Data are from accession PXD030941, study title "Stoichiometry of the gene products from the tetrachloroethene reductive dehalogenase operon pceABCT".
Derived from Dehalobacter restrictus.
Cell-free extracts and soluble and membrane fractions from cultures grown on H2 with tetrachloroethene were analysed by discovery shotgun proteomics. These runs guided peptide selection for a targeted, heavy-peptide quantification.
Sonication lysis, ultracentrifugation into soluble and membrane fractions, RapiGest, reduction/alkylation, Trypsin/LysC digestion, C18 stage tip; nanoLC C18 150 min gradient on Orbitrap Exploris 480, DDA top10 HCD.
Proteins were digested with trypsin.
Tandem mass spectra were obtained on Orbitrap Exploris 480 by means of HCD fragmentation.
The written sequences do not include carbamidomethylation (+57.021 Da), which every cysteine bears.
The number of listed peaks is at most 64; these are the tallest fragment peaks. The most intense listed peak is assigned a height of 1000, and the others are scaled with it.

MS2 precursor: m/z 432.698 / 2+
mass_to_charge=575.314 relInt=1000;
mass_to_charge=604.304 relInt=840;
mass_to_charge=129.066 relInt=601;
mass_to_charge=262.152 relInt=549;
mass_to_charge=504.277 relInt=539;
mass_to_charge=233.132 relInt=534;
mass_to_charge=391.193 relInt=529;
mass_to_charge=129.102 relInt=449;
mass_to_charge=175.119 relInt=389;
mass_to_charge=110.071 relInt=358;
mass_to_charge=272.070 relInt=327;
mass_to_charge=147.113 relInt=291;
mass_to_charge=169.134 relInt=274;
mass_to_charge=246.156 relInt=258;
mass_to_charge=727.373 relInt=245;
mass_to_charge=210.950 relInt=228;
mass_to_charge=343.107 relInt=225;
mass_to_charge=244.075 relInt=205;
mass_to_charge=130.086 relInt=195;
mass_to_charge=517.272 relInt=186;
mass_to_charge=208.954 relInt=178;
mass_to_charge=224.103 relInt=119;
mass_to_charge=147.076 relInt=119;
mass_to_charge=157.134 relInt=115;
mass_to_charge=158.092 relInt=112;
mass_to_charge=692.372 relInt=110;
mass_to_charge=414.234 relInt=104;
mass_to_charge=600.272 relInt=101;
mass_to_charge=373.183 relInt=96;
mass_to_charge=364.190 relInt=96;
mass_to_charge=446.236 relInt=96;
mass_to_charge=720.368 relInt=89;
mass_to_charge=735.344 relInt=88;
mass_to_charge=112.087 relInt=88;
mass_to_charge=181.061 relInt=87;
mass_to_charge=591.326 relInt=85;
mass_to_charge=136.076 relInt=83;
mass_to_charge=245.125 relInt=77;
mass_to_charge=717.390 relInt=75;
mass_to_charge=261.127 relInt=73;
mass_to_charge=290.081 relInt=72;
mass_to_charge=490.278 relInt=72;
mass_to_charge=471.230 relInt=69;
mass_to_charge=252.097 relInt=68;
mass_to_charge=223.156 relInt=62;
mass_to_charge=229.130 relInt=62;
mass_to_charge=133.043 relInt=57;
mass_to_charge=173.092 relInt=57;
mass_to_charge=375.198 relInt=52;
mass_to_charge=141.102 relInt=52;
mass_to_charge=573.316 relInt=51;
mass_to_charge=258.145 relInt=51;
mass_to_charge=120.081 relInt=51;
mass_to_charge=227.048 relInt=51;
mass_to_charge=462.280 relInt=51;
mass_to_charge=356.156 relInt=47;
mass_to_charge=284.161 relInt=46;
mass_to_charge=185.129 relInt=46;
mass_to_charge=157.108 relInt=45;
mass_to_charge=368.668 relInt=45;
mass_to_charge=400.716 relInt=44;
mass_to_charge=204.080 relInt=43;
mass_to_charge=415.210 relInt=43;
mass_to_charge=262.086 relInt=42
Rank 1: ECALESR
Certainty: near certain, 99%
Modified residues: only the fixed ones; Chemical formula: C33H57N11O14S; Theoretical neutral mass: 863.3807 Da; Explained intensity: 37%; Cleavages seen: 6 of 6; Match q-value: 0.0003; Organism: Dehalobacter restrictus; Stretches of unproven order: none
Annotated peaks: 175.119 y1; 262.152 y2; 391.193 y3; 504.277 y4; 575.314 y5; 735.344 y6; 290.081 b2; 157.108 y1-H2O; 158.092 y1-NH3; 245.125 y2-NH3; 373.183 y3-H2O; 272.070 b2-H2O; 343.107 b3-H2O; 262.086 a2; 112.087 imm. R-NH3; 133.043 imm. C(cam)
Likely interfering peptide: M(+15.99)ISAAEAR, 2+, precursor 432.72. Ions: 246.156 y2; 261.127 b2; 375.198 y3; 446.236 y4; 517.272 y5; 604.304 y6; 717.390 y7